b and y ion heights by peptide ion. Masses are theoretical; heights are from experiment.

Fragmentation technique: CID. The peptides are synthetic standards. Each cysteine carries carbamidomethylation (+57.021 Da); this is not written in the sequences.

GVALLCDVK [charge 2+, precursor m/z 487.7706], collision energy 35
147.113 39 y1
157.097 162 b2
228.134 336 b3
246.181 87 y2
261.123 3 y4^2+
317.665 8 y5^2+
341.218 308 b4
361.208 91 y3
374.207 30 y6^2+
409.726 589 y7^2+
454.302 398 b5
459.260 30 y8^2+
521.239 655 y4
614.333 84 b6
634.323 999 y5
729.360 107 b7
747.407 446 y6
818.444 884 y7
828.428 231 b8

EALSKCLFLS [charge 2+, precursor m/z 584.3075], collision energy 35
201.087 97 b2
219.134 257 y2
265.153 1 b5^2+
314.171 75 b3
366.202 181 y3
384.210 12 y6^2+
401.203 48 b4
427.726 13 y7^2+
475.244 138 b8^2+
479.286 34 y4
484.268 183 y8^2+
529.298 39 b5
531.786 999 b9^2+
639.317 68 y5
689.329 13 b6
767.412 128 y6
802.413 166 b7
854.444 279 y7
949.481 473 b8
967.528 142 y8
1038.565 1 y9
1062.565 14 b9

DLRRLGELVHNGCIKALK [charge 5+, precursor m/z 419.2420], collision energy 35
147.113 99 y1
153.781 2 y4^3+
166.121 13 y3^2+
181.112 7 b4^3+
191.476 15 y5^3+
193.113 6 b3^2+
218.806 26 b5^3+
229.118 46 b2
230.168 18 y4^2+
237.814 8 b6^3+
260.197 69 y2
271.164 41 b4^2+
286.710 39 y5^2+
318.522 22 b8^3+
327.706 21 b5^2+
331.234 218 y3
351.545 24 b9^3+
356.217 43 b6^2+
366.725 38 y6^2+
380.550 32 y10^3+
385.219 50 b3
395.236 241 y7^2+
420.738 32 b7^2+
435.246 202 b11^3+
452.258 505 y8^2+
459.329 269 y4
461.259 65 y12^3+
477.280 999 b8^2+
507.597 185 b13^3+
517.961 57 y14^3+
520.787 245 y9^2+
526.814 729 b9^2+
541.320 44 b4
545.291 32 b14^3+
570.321 44 y10^2+
572.413 121 y5
595.344 253 b10^2+
611.669 135 b16^3+
622.028 11 y16^3+
649.363 15 b17^3+
652.365 31 b11^2+
654.405 11 b5
659.723 8 y17^3+
680.876 21 b12^2+
691.385 22 y12^2+
711.426 9 b6
732.444 19 y6
760.891 59 b13^2+
776.437 3 y14^2+
789.465 23 y7
817.433 95 b14^2+
840.469 3 b7
854.488 1 y15^2+
881.481 3 b15^2+
903.508 15 y8
916.999 1 b16^2+
932.539 1 y16^2+
953.553 6 b8
989.081 1 y17^2+
1052.621 2 b9

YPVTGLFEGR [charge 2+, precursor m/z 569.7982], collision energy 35
175.119 33 y1
232.140 107 y2
261.123 176 b2
311.171 4 y5^2+
360.192 141 b3
361.183 85 y3
390.206 43 y7^2+
439.740 60 y8^2+
461.239 106 b4
488.267 883 y9^2+
508.251 245 y4
518.261 25 b5
621.336 94 y5
631.345 59 b6
678.357 526 y6
778.413 19 b7
779.405 999 y7
878.473 539 y8
907.456 89 b8
964.477 6 b9
975.526 88 y9

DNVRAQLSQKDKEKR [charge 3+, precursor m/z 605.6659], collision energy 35
175.119 108 y1
230.077 39 b2
243.127 4 b4^2+
278.646 6 b5^2+
280.679 26 y4^2+
303.214 714 y2
329.146 26 b3
338.193 72 y5^2+
342.675 19 b6^2+
399.217 34 b7^2+
402.240 90 y6^2+
432.257 101 y3
442.733 29 b8^2+
466.270 25 y7^2+
485.247 65 b4
506.762 11 b9^2+
509.786 117 y8^2+
556.284 93 b5
560.352 486 y4
566.328 49 y9^2+
570.810 131 b10^2+
628.323 426 b11^2+
630.357 16 y10^2+
665.875 112 y11^2+
675.378 578 y5
684.342 310 b6
692.371 212 b12^2+
743.926 69 y12^2+
756.892 999 b13^2+
793.460 22 y13^2+
797.426 302 b7
803.473 257 y6
820.939 874 b14^2+
850.482 9 y14^2+
884.458 172 b8
931.532 79 y7
1012.517 279 b9
1018.564 56 y8
1131.648 9 y9
1140.612 74 b10
1255.639 33 b11
1259.707 1 y10
1330.744 1 y11
1383.734 1 b12
1512.776 1 b13

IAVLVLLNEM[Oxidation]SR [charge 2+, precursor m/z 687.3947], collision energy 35
262.151 73 y2
284.197 106 b3
383.182 175 y6^2+
397.281 193 b4
409.186 134 y3
439.724 9 y7^2+
489.258 10 y8^2+
496.349 474 b5
538.229 246 y4
545.800 40 y9^2+
595.334 150 y10^2+
609.433 700 b6
630.853 30 y11^2+
652.272 999 y5
722.517 602 b7
765.356 656 y6
836.560 126 b8
878.440 765 y7
965.603 122 b9
977.508 274 y8
1090.593 128 y9
1112.638 135 b10
1189.661 26 y10
1199.670 52 b11

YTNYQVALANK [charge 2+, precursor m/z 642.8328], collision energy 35
258.661 1 y5^2+
261.156 150 y2
265.118 177 b2
332.193 383 y3
372.224 3 y7^2+
379.161 131 b3
445.277 467 y4
453.756 10 y8^2+
510.777 96 y9^2+
516.314 686 y5
542.225 208 b4
561.301 78 y10^2+
615.382 517 y6
670.283 151 b5
743.441 672 y7
769.352 259 b6
840.389 201 b7
906.504 440 y8
953.473 264 b8
1020.547 999 y9
1024.510 179 b9
1121.595 122 y10
1138.553 87 b10

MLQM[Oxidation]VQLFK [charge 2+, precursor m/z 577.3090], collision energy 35
245.132 207 b2
294.181 276 y2
317.700 2 y5^2+
373.190 141 b3
407.265 433 y3
455.247 948 y7^2+
511.789 326 y8^2+
520.226 134 b4
535.324 427 y4
619.294 235 b5
634.392 267 y5
747.353 233 b6
781.428 465 y6
860.437 322 b7
909.486 999 y7
1007.505 361 b8
1022.570 93 y8

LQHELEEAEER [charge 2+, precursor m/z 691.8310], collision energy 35
242.150 19 b2
304.162 57 y2
311.171 1 b5^2+
317.146 1 y5^2+
379.209 44 b3
433.204 20 y3
438.209 1 y7^2+
440.214 1 b7^2+
502.730 1 y8^2+
504.241 47 y4
508.251 61 b4
540.254 2 b9^2+
571.260 999 y9^2+
621.336 59 b5
633.284 68 y5
635.289 25 y10^2+
750.378 40 b6
762.326 111 y6
875.411 198 y7
879.421 33 b7
950.458 19 b8
1004.453 161 y8
1079.500 39 b9
1141.512 177 y9
1208.543 14 b10
1269.571 1 y10

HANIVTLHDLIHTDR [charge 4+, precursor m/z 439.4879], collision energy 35
162.077 1 b3^2+
175.119 48 y1
196.100 4 y3^2+
209.103 89 b2
214.450 2 y5^3+
218.619 2 b4^2+
252.145 3 y6^3+
264.630 87 y4^2+
268.153 61 b5^2+
290.146 16 y2
290.487 16 y7^3+
296.168 4 b8^3+
318.677 113 b6^2+
321.172 19 y5^2+
323.146 107 b3
334.510 5 b9^3+
336.174 137 y8^3+
372.205 6 b10^3+
373.868 95 y9^3+
377.714 54 y6^2+
391.194 140 y3
435.227 1 y7^2+
436.230 1 b4
440.574 2 y11^3+
443.748 7 b8^2+
455.586 84 b12^3+
478.268 12 y12^3+
489.269 16 b13^3+
501.262 63 b9^2+
516.283 35 y13^3+
528.253 152 y4
535.299 104 b5
557.804 96 b10^2+
560.299 205 y9^2+
610.823 999 y10^2+
614.346 97 b11^2+
636.346 70 b6
641.337 33 y5
660.357 82 y11^2+
682.875 3 b12^2+
716.899 12 y12^2+
733.399 4 b13^2+
749.430 30 b7
754.421 27 y6
773.920 1 y13^2+
809.439 1 y14^2+
869.448 40 y7
886.489 1 b8
1001.516 1 b9
1006.506 7 y8
1114.600 1 b10
1119.591 1 y9
1220.638 1 y10
1227.684 1 b11

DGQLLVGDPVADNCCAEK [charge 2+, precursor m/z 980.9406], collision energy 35
276.155 2 y2
301.114 24 b3
347.193 4 y3
414.198 85 b4
507.223 25 y4
527.282 213 b5
533.718 6 y9^2+
582.245 13 y10^2+
626.351 361 b6
639.758 10 y11^2+
667.254 54 y5
668.269 11 y12^2+
683.372 59 b7
781.297 160 y6
798.399 250 b8
894.916 23 y16^2+
895.452 23 b9
896.324 161 y7
923.427 35 y17^2+
967.361 256 y8
994.520 113 b10
1065.557 85 b11
1066.429 49 y9
1163.482 653 y10
1180.584 38 b12
1278.509 162 y11
1294.627 18 b13
1335.530 999 y12
1434.599 357 y13
1454.658 20 b14
1547.683 81 y14
1614.689 8 b15
1660.767 12 y15
1685.726 31 b16
1814.768 42 b17

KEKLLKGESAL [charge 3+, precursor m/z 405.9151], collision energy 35
132.102 73 y1
193.624 1 b3^2+
203.139 11 y2
250.166 1 b4^2+
258.145 2 b2
290.171 2 y3
306.708 5 b5^2+
359.211 2 y7^2+
370.755 5 b6^2+
386.240 5 b3
415.753 2 y8^2+
419.214 1 y4
463.787 10 b8^2+
476.235 1 y5
479.800 2 y9^2+
499.324 9 b4
507.303 43 b9^2+
542.822 999 b10^2+
604.330 4 y6
612.408 9 b5
717.414 1 y7
740.503 1 b6
797.524 1 b7
830.498 1 y8
926.567 1 b8
958.593 1 y9

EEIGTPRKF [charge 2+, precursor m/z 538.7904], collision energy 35
166.086 10 y1
259.092 58 b2
274.171 2 y4^2+
294.181 9 y2
324.695 9 y5^2+
353.206 15 y6^2+
372.177 9 b3
392.203 12 b7^2+
409.748 214 y7^2+
429.198 8 b4
450.282 8 y3
456.251 46 b8^2+
474.269 44 y8^2+
530.246 999 b5
547.335 125 y4
627.298 1 b6
648.383 30 y5
705.404 136 y6
783.400 17 b7
818.488 49 y7
911.495 8 b8
947.531 1 y8

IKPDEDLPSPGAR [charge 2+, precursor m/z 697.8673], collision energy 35
242.186 80 b2
246.156 2 y2
303.178 5 y3
339.239 2 b3
349.203 2 y7^2+
400.230 49 y4
406.213 1 b7^2+
454.266 21 b4
471.238 3 y9^2+
487.262 22 y5
498.256 12 b9^2+
546.782 2 b10^2+
575.293 1 b11^2+
577.278 458 y11^2+
583.309 24 b5
584.315 349 y6
610.812 2 b12^2+
641.325 85 y12^2+
811.420 90 b7
812.426 84 y8
908.472 4 b8
941.469 63 y9
995.504 36 b9
1056.496 23 y10
1092.557 1 b10
1149.579 5 b11
1153.548 999 y11
1220.616 6 b12
1281.643 1 y12